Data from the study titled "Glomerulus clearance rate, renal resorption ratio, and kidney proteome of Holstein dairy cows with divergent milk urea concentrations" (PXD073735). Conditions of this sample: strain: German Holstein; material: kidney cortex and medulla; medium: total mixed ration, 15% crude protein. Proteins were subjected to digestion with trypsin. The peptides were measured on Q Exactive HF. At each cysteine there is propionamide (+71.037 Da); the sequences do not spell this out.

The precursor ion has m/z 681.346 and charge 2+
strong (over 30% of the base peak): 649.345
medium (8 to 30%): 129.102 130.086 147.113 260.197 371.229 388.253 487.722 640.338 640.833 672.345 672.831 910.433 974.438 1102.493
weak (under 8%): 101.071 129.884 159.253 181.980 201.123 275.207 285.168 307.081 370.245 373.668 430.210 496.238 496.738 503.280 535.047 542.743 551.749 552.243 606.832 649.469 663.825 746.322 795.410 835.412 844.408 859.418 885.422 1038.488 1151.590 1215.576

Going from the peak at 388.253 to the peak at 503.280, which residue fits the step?
For a gap of 115.027, the match is aspartate (D), with residue mass 115.027.

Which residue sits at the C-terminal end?
Lysine, symbol K.

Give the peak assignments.
147.113 -> y1 +K | 260.197 -> y2 +L | 388.253 -> y3 +Q | 503.280 -> y4 +D | 285.168 -> b2 +QR | 746.322 -> b6 | 373.668 -> b6++ | 859.418 -> b7 +L | 430.210 -> b7++ | 974.438 -> b8 +D | 487.722 -> b8++ | 1102.493 -> b9 +Q | 551.749 -> b9++ | 1215.576 -> b10 +L | 129.102 -> y1-H2O | 130.086 -> y1-NH3 | 370.245 -> y3-H2O | 371.229 -> y3-NH3 | 795.410 -> b7-CH4SO | 910.433 -> b8-CH4SO | 542.743 -> b9-H2O++ | 101.071 -> a1 | 649.345 -> precursor-CH4SO++ | 672.345 -> precursor-H2O++ | 672.831 -> precursor-NH3++

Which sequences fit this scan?
QRM[Oxidation]ENALDQLK
Confidence: almost certain, 99%

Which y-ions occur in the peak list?
y1, y2, y3 and y4.

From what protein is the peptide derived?
Transaldolase (TALDO1, Q2TBL6), residues 9 to 19.